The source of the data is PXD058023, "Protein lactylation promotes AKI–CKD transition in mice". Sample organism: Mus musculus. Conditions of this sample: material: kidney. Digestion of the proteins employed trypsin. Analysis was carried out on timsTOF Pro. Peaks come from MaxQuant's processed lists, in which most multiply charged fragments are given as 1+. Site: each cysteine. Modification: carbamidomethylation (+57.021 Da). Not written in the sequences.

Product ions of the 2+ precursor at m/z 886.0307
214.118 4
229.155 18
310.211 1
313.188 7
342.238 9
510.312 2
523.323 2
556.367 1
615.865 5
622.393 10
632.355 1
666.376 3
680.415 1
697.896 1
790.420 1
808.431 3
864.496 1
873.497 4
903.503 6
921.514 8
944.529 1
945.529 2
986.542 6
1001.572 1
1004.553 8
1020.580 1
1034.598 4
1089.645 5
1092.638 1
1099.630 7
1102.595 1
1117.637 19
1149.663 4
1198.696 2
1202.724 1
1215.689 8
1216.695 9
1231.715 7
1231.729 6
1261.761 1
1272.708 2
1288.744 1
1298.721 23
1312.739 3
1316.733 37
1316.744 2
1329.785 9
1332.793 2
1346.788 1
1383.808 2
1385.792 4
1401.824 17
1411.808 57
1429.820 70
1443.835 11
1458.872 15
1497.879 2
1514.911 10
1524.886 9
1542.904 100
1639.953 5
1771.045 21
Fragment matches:
b2+	214.118
y2+	229.155
internal-PVI	310.211
b3+	313.188
y3+	342.238
y5+	556.367
b6+	622.393
b9+	873.497
b10+	944.529
y10+	1092.638
y11+	1149.663
b12+	1215.689
b12+ M+1	1216.695
a13+	1288.744
b13-H2O+	1298.721
b13+	1316.733
a14+	1401.824
b14-H2O+	1411.808
b14+	1429.820
y14+	1458.872
a15+	1514.911
b15-H2O+	1524.886
b15+	1542.904
b16+	1639.953
p+	1771.045
Peptide call: VNVPVIGGHAGK(+86.04)TIIPL, probability 90%
Mods: hydroxyisobutyrylation on K12
Chemical formula: C82H139N21O22
Calculated monoisotopic mass: 1770.0404 Da
Mass error: +3.7 ppm
Neutral mass: 1770.047 Da
Termini: one end was not made by the enzyme